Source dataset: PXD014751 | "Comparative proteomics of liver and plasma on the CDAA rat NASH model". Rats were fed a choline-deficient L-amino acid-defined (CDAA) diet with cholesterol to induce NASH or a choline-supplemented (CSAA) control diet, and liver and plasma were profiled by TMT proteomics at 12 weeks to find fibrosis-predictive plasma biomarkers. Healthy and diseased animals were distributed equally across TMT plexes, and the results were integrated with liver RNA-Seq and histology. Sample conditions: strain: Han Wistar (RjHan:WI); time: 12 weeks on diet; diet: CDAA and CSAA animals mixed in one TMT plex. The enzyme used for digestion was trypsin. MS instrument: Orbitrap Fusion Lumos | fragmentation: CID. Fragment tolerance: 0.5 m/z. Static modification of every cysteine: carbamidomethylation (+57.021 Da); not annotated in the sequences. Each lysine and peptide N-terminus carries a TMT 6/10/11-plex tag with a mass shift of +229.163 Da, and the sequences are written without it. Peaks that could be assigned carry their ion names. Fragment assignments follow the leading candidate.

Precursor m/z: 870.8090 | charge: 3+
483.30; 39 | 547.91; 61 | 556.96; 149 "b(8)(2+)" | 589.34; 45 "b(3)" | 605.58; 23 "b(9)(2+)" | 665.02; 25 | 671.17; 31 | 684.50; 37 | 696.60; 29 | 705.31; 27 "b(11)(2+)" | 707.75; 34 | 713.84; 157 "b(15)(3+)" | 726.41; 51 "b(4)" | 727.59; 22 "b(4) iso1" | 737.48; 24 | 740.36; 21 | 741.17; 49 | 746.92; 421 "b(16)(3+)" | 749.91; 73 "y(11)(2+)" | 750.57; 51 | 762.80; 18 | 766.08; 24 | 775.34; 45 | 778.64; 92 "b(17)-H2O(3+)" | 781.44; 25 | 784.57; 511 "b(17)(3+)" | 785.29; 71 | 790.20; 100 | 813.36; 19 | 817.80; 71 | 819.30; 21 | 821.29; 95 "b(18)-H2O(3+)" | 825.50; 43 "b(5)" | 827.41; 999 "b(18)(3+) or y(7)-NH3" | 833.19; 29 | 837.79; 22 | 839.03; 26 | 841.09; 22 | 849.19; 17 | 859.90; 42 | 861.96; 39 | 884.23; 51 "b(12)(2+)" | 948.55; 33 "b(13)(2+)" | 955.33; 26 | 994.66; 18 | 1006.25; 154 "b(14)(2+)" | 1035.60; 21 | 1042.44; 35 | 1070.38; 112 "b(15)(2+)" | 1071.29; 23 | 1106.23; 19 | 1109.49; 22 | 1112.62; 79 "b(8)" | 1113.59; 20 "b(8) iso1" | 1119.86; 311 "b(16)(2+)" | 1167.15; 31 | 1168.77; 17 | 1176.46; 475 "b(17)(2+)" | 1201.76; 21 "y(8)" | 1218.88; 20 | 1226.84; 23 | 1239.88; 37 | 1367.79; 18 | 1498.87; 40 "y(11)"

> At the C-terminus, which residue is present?
Residue: leucine or isoleucine (L/I).

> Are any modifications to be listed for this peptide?
None to report.

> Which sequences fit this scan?
LMDHVGTEPSIKEDQVIQL
Probability: 99%

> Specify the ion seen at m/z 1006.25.
m/z 1006.25 is assigned as b(14)(2+), that is, the first 14 residues (LMDHVGTEPSIKED), charge 2+.

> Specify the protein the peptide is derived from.
Dolichyl-diphosphooligosaccharide--protein glycosyltransferase subunit 2 (Rpn2, P25235), residues 218 to 236.

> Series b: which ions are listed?
b3, b4, b5, b8, b9, b11, b12, b13, b14, b15, b16 and b17.

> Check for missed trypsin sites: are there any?
1 left uncut: after K12.